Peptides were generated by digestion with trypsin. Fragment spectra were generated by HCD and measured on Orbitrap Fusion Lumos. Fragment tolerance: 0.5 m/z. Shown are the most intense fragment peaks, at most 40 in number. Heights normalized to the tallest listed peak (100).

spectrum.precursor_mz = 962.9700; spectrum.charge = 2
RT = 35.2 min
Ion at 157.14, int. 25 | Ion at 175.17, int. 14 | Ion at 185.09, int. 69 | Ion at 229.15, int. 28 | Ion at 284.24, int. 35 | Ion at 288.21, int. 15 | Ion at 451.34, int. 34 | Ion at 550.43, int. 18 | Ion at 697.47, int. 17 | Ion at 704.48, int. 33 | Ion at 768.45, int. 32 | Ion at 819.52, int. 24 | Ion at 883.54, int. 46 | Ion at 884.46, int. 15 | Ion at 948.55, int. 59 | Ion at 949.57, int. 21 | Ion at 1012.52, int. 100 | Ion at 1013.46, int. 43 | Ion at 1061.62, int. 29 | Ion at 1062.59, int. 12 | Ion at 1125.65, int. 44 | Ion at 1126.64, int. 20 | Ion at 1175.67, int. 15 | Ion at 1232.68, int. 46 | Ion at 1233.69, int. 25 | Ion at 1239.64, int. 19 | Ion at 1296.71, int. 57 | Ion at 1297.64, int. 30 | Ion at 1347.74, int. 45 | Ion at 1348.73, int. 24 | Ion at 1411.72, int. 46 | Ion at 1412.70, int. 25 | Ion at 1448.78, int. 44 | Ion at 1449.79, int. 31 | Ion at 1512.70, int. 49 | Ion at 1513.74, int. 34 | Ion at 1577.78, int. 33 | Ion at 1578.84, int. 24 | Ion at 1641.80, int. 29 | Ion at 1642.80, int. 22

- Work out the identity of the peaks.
  175.17 y(1) +R, 288.21 y(2) +L, 451.34 y(3) +Y, 550.43 y(4) +V, 697.47 y(5) +M[Oxidation], 768.45 y(6) +A, 883.54 y(7) +D, 1012.52 y(8) +E, 1125.65 y(9) +I, 1239.64 y(10) +N, 1296.71 y(11) +G, 1411.72 y(12) +D, 1512.70 y(13) +T, 1641.80 y(14) +E, 185.09 b(2) +AL, 284.24 b(3) +V, 157.14 y(1)-18 or a(2), 884.46 y(7) isotope, 1013.46 y(8) isotope, 1126.64 y(9) isotope, 1297.64 y(11) isotope, 1412.70 y(12) isotope, 1513.74 y(13) isotope, 1642.80 y(14) isotope

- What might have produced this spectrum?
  {"ALVETDGNIEDAM[Oxidation]VYLR": "99%"}